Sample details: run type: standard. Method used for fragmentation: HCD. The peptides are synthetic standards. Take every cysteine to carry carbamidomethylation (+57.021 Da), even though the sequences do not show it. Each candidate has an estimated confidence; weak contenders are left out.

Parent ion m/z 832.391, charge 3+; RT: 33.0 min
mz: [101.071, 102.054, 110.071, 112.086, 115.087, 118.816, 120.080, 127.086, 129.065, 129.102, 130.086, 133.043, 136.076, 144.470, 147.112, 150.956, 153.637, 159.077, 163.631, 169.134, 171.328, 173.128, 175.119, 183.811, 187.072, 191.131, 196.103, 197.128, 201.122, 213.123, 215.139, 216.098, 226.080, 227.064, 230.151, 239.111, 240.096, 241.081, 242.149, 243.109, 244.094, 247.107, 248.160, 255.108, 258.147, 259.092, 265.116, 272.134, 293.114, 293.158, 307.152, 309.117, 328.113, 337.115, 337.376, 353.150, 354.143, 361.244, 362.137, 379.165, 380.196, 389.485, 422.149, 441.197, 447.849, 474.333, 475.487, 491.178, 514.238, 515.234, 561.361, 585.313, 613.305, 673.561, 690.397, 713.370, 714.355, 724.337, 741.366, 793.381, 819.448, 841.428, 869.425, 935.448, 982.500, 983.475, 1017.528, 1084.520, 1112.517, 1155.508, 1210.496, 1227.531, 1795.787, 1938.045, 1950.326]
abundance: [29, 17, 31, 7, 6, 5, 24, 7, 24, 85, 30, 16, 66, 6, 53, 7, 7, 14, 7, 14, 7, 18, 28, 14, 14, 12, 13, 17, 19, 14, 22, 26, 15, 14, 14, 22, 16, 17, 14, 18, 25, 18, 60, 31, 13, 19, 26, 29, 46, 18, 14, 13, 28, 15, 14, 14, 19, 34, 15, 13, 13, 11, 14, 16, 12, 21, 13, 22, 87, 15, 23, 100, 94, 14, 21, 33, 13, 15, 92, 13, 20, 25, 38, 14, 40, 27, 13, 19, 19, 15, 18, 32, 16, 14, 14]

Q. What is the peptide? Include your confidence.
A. DRQNVQQNEDASQYEESILTK
Match confidence: 99%

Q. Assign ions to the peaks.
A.
  147.112 y1
  248.160 y2
  361.244 y3
  474.333 y4
  561.361 y5
  690.397 y6
  819.448 y7
  982.500 y8
  272.134 b2
  514.238 b4
  613.305 b5
  307.152 b5^2
  741.366 b6
  869.425 b7
  983.475 b8
  1112.517 b9
  1227.531 b10
  129.102 y1-H2O
  130.086 y1-NH3
  230.151 y2-H2O
  255.108 b2-NH3
  724.337 b6-NH3
  1210.496 b10-NH3
  585.313 a5
  713.370 a6
  841.428 a7
  1084.520 a9
  101.071 Imm-Q
  102.054 Imm-E
  112.086 Imm-R-NH3
  136.076 Imm-Y

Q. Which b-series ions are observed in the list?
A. b2, b4, b5, b6, b7, b8, b9 and b10.

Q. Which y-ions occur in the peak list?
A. y1, y2, y3, y4, y5, y6, y7 and y8.